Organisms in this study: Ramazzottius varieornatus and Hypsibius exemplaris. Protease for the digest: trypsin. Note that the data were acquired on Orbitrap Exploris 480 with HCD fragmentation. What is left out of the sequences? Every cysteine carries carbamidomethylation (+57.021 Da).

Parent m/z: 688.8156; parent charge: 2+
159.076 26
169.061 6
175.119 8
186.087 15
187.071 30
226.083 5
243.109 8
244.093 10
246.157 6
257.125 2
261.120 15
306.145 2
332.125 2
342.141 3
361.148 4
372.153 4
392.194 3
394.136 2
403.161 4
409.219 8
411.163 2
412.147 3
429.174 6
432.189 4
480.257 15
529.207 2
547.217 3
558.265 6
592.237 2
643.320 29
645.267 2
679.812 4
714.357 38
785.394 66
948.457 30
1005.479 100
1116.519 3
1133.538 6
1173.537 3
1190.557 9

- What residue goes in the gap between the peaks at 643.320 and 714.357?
  A difference of 71.037 is observed; it matches alanine (A), residue mass 71.037.

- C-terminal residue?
  That is arginine (R).

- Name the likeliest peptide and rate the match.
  {"DAGQGYAAYAYAR": 0.99}

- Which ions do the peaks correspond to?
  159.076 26 a2
169.061 6 b2-H2O
175.119 8 y1
186.087 15 int. GQ
187.071 30 b2
226.083 5 b3-H2O
243.109 8 int. GQG
244.093 10 b3
246.157 6 y2
257.125 2 int. AGQ
261.120 15 ?
306.145 2 int. YAA
332.125 2 ?
342.141 3 ?
361.148 4 ?
372.153 4 b4
392.194 3 y3-NH3
394.136 2 ?
403.161 4 ?
409.219 8 y3
411.163 2 b5-H2O
412.147 3 b5-NH3
429.174 6 b5
432.189 4 ?
480.257 15 y4
529.207 2 ?
547.217 3 ?
558.265 6 ?
592.237 2 b6
643.320 29 y5
645.267 2 b7-H2O
679.812 4 parent-H2O^2+
714.357 38 y6
785.394 66 y7
948.457 30 y8
1005.479 100 y9
1116.519 3 y10-NH3
1133.538 6 y10
1173.537 3 y11-NH3
1190.557 9 y11

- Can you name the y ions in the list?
  y1, y2, y3, y4, y5, y6, y7, y8, y9, y10 and y11.